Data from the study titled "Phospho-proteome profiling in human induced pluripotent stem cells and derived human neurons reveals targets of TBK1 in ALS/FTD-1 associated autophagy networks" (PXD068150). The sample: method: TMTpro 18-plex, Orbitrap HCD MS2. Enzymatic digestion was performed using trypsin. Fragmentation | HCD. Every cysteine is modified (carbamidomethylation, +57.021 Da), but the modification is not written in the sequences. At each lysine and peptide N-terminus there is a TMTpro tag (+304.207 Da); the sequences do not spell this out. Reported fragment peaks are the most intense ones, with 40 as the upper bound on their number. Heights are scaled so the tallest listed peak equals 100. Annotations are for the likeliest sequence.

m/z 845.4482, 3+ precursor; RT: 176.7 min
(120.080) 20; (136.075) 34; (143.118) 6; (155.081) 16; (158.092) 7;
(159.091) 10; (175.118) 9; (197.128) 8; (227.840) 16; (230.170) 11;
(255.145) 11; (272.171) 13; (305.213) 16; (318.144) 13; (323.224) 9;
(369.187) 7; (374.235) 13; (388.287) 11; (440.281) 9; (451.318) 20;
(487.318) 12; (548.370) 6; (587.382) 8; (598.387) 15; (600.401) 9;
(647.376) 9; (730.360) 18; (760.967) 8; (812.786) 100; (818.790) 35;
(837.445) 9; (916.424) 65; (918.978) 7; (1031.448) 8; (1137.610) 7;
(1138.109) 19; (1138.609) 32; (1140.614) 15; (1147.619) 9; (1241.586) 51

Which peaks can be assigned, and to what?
{"y1": 175.118, "y2": 272.171, "y6": 730.360, "y8": 916.424, "y9": 1031.448, "y11": 1241.586, "y12^2": 837.445, "y13^2": 918.978, "b5^2": 647.376, "y1-NH3": 158.092, "y2-NH3": 255.145, "y3-NH3": 369.187, "b2-H3PO4": 487.318, "b3-H3PO4": 600.401, "b5-H3PO4^2": 598.387, "b8-H3PO4^2": 760.967, "precursor-H3PO4^3": 812.786, "imm. Y": 136.075, "imm. W": 159.091, "intact tag": 305.213}

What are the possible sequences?
S(+79.97)LIYKPLDGEWGTNPR (99%)

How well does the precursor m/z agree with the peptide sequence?
Calculated m/z 845.4482 implies an error of 0.0 ppm.

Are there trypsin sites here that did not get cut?
The peptide contains none.